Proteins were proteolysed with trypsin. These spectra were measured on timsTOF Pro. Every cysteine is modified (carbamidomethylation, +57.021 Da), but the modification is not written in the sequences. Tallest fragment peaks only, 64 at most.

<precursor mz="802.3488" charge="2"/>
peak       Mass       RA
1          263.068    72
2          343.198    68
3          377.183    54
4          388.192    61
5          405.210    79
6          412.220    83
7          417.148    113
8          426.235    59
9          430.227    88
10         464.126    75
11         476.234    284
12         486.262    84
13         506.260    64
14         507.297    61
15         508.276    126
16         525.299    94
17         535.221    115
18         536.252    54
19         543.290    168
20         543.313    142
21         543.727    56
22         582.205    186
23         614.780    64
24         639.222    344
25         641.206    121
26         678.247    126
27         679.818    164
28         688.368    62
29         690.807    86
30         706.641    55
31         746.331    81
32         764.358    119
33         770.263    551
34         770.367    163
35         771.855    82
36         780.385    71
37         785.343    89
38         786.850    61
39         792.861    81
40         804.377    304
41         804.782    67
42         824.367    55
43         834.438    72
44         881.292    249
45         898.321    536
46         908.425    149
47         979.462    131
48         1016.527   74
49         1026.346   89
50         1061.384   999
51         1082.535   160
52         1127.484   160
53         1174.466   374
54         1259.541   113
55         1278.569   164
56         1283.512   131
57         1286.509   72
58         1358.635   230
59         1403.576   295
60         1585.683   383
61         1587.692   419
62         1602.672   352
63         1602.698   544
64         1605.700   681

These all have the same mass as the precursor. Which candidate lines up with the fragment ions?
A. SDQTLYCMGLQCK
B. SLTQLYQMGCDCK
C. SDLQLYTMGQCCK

SLTQLYQMGCDCK, candidate B. Looking at matched b and y ions, we get 0 for A, 10 for B and 0 for C.

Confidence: 0.99
Fragment annotation:
y8 1061.384
y6 770.263
y7 898.321
y9 1174.466
y5 639.222
y11 1403.576
y7-NH3 881.292
y4 582.205
b5 543.313
b5-H2O 525.299
b4 430.227
b4-H2O 412.220
internal QLY 405.210
internal MGCD 464.126
b7 834.438
internal LTQ 343.198
internal TQLY 506.260
b6-H2O 688.368
internal LYQM 536.252